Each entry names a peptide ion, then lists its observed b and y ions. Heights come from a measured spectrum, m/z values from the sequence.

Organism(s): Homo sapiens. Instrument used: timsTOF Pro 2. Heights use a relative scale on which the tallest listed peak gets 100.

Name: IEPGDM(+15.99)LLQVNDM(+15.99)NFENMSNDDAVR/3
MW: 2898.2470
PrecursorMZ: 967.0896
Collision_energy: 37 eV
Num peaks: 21
243.1339 61 b2
454.2005 97 y8^2+
460.2514 61 y4
575.2784 38 y5
649.2775 71 y11^2+
659.2705 86 b6
689.3213 64 y6
706.2990 81 y12^2+
772.3546 11 b7
776.3533 23 y7
837.3301 100 y14^2+
885.4387 47 b8
894.3516 45 y15^2+
907.3938 50 y8
943.8858 93 y16^2+
1007.9151 72 y17^2+
1013.4972 18 b9
1021.4367 52 y9
1064.4572 53 y18^2+
1112.5657 67 b10
1150.4794 38 y10

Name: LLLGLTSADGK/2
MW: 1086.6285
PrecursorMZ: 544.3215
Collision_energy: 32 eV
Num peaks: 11
227.1754 16 b2
319.1612 20 y3
390.1983 20 y4
397.2809 23 b4
477.2303 51 y5
578.2780 51 y6
611.4127 2 b6
691.3621 23 y7
748.3835 100 y8
861.4677 52 y9
974.5517 33 y10

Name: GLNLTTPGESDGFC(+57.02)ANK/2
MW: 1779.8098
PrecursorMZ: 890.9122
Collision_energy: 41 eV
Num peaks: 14
285.1557 98 b3
332.1928 51 y3
398.2398 61 b4
492.2235 87 y4
499.2875 100 b5
600.3351 75 b6
696.3134 62 y6
697.3879 39 b7
883.4520 75 b9
898.3723 53 y8
1027.4149 32 y9
1181.4891 47 y11
1282.5369 56 y12
1383.5845 28 y13

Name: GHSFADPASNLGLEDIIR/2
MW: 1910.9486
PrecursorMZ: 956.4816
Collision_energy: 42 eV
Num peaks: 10
401.2871 83 y3
500.2252 45 b5
615.2521 100 b6
645.3566 39 y5
1042.5891 42 y9
1200.6583 5 y11
1297.7111 5 y12
1396.6492 18 b14
1412.7380 51 y13
1483.7751 33 y14

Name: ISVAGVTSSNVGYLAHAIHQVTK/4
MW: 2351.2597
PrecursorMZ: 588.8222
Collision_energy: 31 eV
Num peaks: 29
248.1605 63 y2
347.2289 30 y3
371.2289 41 b4
428.2504 39 b5
467.2669 59 y8^2+
475.2875 34 y4
502.7854 99 y9^2+
527.3188 38 b6
559.3275 42 y10^2+
612.3464 39 y5
628.3665 17 b7
640.8591 46 y11^2+
669.3699 100 y12^2+
715.3985 28 b8
718.9041 43 y13^2+
725.4305 96 y6
775.9255 44 y14^2+
796.4676 43 y7
802.4305 29 b9
819.4415 37 y15^2+
862.9576 50 y16^2+
913.4814 47 y17^2+
916.4734 25 b10
933.5265 29 y8
963.0156 19 y18^2+
991.5264 55 y19^2+
1004.5636 33 y9
1027.0449 30 y20^2+
1117.6477 38 y10

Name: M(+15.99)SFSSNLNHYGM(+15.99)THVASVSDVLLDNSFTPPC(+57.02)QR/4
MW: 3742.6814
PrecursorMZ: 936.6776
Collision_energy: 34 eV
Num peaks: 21
329.1605 38 y5^2+
453.2185 17 y7^2+
553.7560 25 y9^2+
560.2609 18 y4
657.3137 100 y5
724.3536 16 y12^2+
758.3614 35 y6
869.8693 14 b15^2+
905.4298 26 y7
992.4619 11 y8
1099.4675 26 b20^2+
1106.5048 12 y9
1149.0017 22 b21^2+
1205.5437 15 b22^2+
1221.5317 9 y10
1245.5912 10 y22^2+
1262.0858 15 b23^2+
1319.5992 12 b24^2+
1334.6157 4 y11
1376.6207 19 b25^2+
1420.1367 19 b26^2+

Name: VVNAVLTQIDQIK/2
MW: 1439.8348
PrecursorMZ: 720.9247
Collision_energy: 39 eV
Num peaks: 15
313.1870 68 b3
384.2242 63 b4
388.2554 42 y3
483.2926 65 b5
503.2824 100 y4
596.3766 37 b6
616.3665 66 y5
744.4250 46 y6
845.4727 41 y7
958.5568 89 y8
1057.6252 71 y9
1128.6624 36 y10
1242.7052 31 y11
1294.7366 10 b12
1341.7737 24 y12

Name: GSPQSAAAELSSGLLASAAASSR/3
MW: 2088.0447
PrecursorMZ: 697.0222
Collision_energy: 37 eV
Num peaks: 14
420.2201 72 y4
491.2572 98 y5
528.2413 83 b6
562.2944 41 y6
649.3264 100 y7
670.3155 31 b8
720.3635 52 y8
833.4476 35 y9
860.4472 64 y19^2+
912.4421 59 b10
1003.5531 69 y11
1090.5851 60 y12
1143.5277 43 b13
1177.6172 8 y13

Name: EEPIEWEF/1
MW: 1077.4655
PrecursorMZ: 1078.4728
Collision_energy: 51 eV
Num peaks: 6
469.2293 100 b4
598.2719 66 b5
610.2507 79 y4
784.3512 74 b6
820.3876 46 y6
913.3938 71 b7

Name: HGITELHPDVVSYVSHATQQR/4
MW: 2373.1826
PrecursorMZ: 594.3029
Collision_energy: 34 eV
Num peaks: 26
195.0876 62 b2
370.6935 61 y6^2+
394.7061 52 b7^2+
409.2194 45 b4
414.2096 65 y7^2+
431.2361 33 y3
500.7460 38 b9^2+
532.2838 58 y4
538.2620 40 b5
550.2802 55 b10^2+
588.7914 90 y10^2+
599.8144 71 b11^2+
603.3209 63 y5
638.3256 46 y11^2+
651.3461 54 b6
740.3798 28 y6
745.3734 100 y13^2+
788.4050 32 b7
793.8997 42 y14^2+
827.4119 52 y7
885.4577 53 b8
926.4803 21 y8
1089.5436 38 y9
1090.5583 31 y19^2+
1176.5756 42 y10
1275.6440 34 y11

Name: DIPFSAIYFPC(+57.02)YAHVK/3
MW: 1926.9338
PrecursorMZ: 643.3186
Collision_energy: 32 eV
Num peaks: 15
437.7156 85 y7^2+
454.2773 90 y4
473.2395 55 b4
560.2715 50 b5
617.3406 46 y5
631.3086 69 b6
649.3235 39 y10^2+
728.3581 67 y12^2+
777.3712 58 y6
801.8923 43 y13^2+
850.4187 64 y14^2+
874.4240 100 y7
1021.4924 57 y8
1184.5558 35 y9
1297.6398 38 y10

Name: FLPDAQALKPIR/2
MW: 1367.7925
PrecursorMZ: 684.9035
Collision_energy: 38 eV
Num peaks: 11
385.2558 80 y3
473.2395 91 b4
513.3508 78 y4
626.4348 100 y5
697.4719 79 y6
743.3723 47 b7
825.5305 57 y7
896.5676 44 y8
1011.5945 72 y9
1081.6040 66 b10
1108.6473 6 y10

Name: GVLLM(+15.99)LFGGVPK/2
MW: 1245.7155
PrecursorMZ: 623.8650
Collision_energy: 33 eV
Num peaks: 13
244.1656 100 y2
270.1812 85 b3
383.2653 78 b4
457.2769 93 y5
530.3007 77 b5
604.3453 62 y6
643.3848 94 b6
717.4294 59 y7
864.4648 52 y8
904.4961 42 b9
977.5488 45 y9
1090.6329 67 y10
1100.6173 78 b11